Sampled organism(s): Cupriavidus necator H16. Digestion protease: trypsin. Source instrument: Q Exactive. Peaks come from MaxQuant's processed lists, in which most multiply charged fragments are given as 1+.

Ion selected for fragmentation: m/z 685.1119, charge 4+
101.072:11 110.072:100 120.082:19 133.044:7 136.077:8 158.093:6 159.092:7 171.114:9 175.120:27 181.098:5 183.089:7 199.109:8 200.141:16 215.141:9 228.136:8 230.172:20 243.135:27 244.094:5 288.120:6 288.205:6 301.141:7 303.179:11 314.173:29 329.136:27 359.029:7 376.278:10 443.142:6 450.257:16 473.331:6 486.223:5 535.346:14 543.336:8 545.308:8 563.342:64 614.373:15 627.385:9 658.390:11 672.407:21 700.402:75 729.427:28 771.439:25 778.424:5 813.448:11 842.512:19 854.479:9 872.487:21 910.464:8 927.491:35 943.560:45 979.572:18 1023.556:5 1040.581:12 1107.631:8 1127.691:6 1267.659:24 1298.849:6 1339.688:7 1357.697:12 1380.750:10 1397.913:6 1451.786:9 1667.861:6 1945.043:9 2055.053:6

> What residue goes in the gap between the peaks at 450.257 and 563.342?
Spacing 113.085 -> leucine or isoleucine (L/I), residue mass 113.084.

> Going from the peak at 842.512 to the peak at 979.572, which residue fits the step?
Gap: 137.060 | Match: histidine (H) | Residue mass: 137.059

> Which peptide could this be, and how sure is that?
(+229.16)-YGLHATPTSEALC(+57.02)QHLALLEGAR (prob. 99%)

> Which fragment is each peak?
101.072 Imm-Q; 110.072 Imm-H; 133.044 Imm-C(cam); 136.077 Imm-Y; 158.093 y1-NH3; 171.114 int(GL); 175.120 y1; 181.098 int(TP-H2O); 199.109 int(TP); 215.141 int(LE-CO); 230.172 intact tag; 243.135 int(LE); 288.120 int(SEA); 303.179 y3; 314.173 int(EAL); 450.257 b2; 486.223 int(PTSEA); 535.346 a3; 545.308 y5; 563.342 b3; 658.390 y6; 672.407 a4; 700.402 b4; 729.427 y7; 771.439 b5; 842.512 y8; 854.479 b6-H2O; 872.487 b6; 979.572 y9; 1107.631 y10; 1267.659 y11; 1339.688 b11-H2O; 1357.697 b11; 1380.750 y12; 1451.786 y13; 1667.861 y15

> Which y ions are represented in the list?
y1, y3, y5, y6, y7, y8, y9, y10, y11, y12, y13 and y15.

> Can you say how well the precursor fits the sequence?
By calculation the m/z is 685.1128, which means an error of -1.3 ppm.